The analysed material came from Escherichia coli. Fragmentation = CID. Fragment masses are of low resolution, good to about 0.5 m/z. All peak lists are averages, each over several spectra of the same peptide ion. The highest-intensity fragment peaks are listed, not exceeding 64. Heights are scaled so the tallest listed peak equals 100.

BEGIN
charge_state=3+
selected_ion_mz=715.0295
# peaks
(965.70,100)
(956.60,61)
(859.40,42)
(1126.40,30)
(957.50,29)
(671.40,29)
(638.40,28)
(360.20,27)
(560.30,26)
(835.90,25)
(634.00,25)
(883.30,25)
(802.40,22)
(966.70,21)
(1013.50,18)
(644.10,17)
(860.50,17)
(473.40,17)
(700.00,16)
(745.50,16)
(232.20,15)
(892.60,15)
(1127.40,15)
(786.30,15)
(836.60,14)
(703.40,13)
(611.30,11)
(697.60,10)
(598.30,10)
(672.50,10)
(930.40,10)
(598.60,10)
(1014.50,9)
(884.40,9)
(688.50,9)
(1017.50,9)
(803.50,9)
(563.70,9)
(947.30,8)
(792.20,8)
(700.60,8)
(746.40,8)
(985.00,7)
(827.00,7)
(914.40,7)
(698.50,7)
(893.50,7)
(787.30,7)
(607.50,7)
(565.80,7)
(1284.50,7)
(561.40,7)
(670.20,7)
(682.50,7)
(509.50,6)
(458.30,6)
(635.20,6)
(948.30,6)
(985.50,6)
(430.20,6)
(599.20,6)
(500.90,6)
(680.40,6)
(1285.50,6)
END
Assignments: y2 at 232.20 | y3 at 360.20 | y9^2 at 430.20 | y4 at 473.40 | y11^2 at 509.50 | y5 at 560.30 | y5+i at 561.40 | b12^2 at 563.70 | y12^2 at 565.80 | b13-H2O^2 at 598.30 | b13^2 at 607.50 | b7 at 611.30 | b14-H2O^2 at 634.00 | b15^2 or y6-NH3 at 671.40 | b8-H2O at 680.40 | y6 at 688.50 | b16^2 at 700.00 | y7 at 745.50 | y7+i at 746.40 | y8 at 802.40 | y8+i at 803.50 | b19-H2O^2 at 827.00 | b19^2 at 835.90 | y9 at 859.40 | y9+i at 860.50 | b20^2 at 892.60 | b10 at 914.40 | y10 at 930.40 | b21^2 at 956.60 | y21^2 at 965.70 | b22^2 at 985.00 | b11 at 1013.50 | b11+i at 1014.50 | y11 at 1017.50 | b12 at 1126.40 | b12+i at 1127.40 | b14 at 1284.50 | b14+i at 1285.50
First choice: VNPGGSVSDTVISAGGGQSLQGR
Chance of being right: 99%
Cleavages seen: 15 of 22
Protein match: Antigen 43 (flu, P39180)
Taxon: Escherichia coli
Stretches of unproven order: V1-N2, P3-V7, S8-T10